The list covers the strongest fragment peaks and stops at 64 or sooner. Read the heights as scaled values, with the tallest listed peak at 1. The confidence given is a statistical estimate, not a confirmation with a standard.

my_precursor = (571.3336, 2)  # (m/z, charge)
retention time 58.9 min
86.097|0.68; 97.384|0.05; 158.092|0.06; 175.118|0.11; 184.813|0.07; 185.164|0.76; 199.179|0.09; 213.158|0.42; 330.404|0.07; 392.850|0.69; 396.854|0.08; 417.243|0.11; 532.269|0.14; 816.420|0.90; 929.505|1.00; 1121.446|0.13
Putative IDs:
1. VLLGNLDIER, 99%
PTMs: none; Calculated monoisotopic mass: 1140.6503 Da; Error: +2.1 ppm; Backbone bonds with an ion: 5 of 9; Species: Paramecium tetraurelia; Neutral mass: 1140.653 Da; Order taken from the database: V1-L2, G4-L6, I8-E9
Fragment assignments:
* 929.505 = y(8)
* 816.420 = y(7)
* 185.164 = a(2)
* 86.097 = imm. L/I
* 213.158 = b(2)
* 532.269 = y(4)
* 175.118 = y(1)
* 417.243 = y(3)
* 158.092 = y(1)-17

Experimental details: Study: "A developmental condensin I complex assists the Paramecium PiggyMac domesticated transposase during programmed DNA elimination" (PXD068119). Species of origin: Paramecium tetraurelia. Cleavage enzyme: trypsin. The instrument was timsTOF Pro 2.